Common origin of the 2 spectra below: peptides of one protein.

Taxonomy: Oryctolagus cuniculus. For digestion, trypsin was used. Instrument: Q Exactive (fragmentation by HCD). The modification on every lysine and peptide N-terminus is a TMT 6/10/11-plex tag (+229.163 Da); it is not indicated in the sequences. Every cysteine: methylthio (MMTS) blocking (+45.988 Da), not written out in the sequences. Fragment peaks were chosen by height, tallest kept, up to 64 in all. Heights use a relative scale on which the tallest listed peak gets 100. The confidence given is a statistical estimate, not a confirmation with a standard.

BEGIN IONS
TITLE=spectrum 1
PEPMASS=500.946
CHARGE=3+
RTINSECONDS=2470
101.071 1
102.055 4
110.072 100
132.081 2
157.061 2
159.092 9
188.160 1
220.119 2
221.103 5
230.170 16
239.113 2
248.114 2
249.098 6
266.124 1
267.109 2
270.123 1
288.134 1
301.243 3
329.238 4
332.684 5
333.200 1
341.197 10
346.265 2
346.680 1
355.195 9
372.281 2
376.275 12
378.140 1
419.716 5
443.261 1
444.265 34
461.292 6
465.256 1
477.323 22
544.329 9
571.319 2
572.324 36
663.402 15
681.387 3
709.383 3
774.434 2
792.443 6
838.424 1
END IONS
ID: VDQHEWTK [0.99]
Peaks accounted for: immonium Q at 101.07, immonium E at 102.06, immonium H at 110.07, immonium W at 159.09, tag ion at 230.17, internal-HE-CO at 239.11, internal-HE-H2O at 249.10, internal-QH at 266.12, internal-HE at 267.11, internal-WT-H2O at 270.12, internal-WT at 288.13, a1 at 301.24, b1 at 329.24, b4-NH3++ at 346.68, b4++ at 355.20, y1 at 376.28, b5++ at 419.72, b2 at 444.27, y5++ at 465.26, y2 at 477.32, a3 at 544.33, b3 at 572.32, y3 at 663.40, a4 at 681.39, b4 at 709.38, y4-H2O at 774.43, y4 at 792.44, b5 at 838.42

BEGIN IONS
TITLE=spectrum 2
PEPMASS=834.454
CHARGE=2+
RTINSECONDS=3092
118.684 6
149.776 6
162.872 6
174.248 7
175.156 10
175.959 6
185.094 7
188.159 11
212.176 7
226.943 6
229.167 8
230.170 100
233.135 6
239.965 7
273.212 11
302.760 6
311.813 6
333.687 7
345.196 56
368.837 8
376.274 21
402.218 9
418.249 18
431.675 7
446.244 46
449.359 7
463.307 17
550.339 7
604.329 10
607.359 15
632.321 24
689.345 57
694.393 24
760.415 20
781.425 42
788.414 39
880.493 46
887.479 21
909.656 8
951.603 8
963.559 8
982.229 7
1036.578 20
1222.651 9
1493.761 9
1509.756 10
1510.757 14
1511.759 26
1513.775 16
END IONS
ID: DTWGVVSSGSSK [0.99]
Peaks accounted for: tag ion at 230.17, b1 at 345.20, y1 at 376.27, a2 at 418.25, b2 at 446.24, y2 at 463.31, y3 at 550.34, a3 at 604.33, y4 at 607.36, b3 at 632.32, b4 at 689.35, y5 at 694.39, a5 at 760.42, y6 at 781.43, b5 at 788.41, y7 at 880.49, b6 at 887.48, y9 at 1036.58, y10 at 1222.65

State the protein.
Titin (A0A5F9CAU8).